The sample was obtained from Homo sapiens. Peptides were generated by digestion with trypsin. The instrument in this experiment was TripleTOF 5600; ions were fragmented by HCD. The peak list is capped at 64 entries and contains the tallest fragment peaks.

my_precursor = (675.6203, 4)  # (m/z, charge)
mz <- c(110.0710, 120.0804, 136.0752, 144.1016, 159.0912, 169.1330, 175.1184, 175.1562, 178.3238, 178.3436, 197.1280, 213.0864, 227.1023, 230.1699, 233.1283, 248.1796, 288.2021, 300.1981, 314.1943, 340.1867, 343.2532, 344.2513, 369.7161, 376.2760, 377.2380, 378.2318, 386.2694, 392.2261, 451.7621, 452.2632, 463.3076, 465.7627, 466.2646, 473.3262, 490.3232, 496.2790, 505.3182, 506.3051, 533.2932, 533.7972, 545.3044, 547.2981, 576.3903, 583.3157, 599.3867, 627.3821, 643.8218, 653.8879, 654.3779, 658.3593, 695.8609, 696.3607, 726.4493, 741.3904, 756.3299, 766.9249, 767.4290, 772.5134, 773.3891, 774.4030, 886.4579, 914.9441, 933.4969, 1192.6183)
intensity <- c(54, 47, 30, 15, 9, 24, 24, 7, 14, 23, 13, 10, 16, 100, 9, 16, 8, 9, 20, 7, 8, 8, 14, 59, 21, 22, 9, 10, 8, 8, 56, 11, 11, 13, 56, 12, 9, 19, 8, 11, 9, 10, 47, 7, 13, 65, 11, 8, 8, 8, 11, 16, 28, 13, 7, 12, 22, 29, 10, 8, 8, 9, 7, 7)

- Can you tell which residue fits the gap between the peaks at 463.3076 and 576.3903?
  The separation is 113.0827, consistent with leucine or isoleucine (L/I) at residue mass 113.0841.

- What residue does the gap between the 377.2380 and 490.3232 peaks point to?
  Observed difference: 113.0852. Matching residue: leucine or isoleucine (L/I). Residue mass: 113.0841.

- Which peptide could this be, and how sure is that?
  (tmt)-FLHVPDTFEGHFDGVPVISK(tmt) (high, 99%)

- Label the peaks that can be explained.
  110.0710 [imm H], 120.0804 [imm F], 169.1330 [internal VP-CO], 197.1280 [internal VP], 213.0864 [internal PD], 230.1699 [intact tag], 314.1943 [b3^2], 376.2760 [y1], 377.2380 [b1], 463.3076 [y2], 490.3232 [b2], 576.3903 [y3], 599.3867 [a3], 627.3821 [b3], 726.4493 [b4], 772.5134 [y5], 914.9441 [b14^2]

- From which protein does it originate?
  Inter-alpha-trypsin inhibitor heavy chain H2 (ITIH2, P19823), residues 223 to 242.

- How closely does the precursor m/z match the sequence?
  That is an error of -0.1 ppm, since the calculated m/z is 675.6204.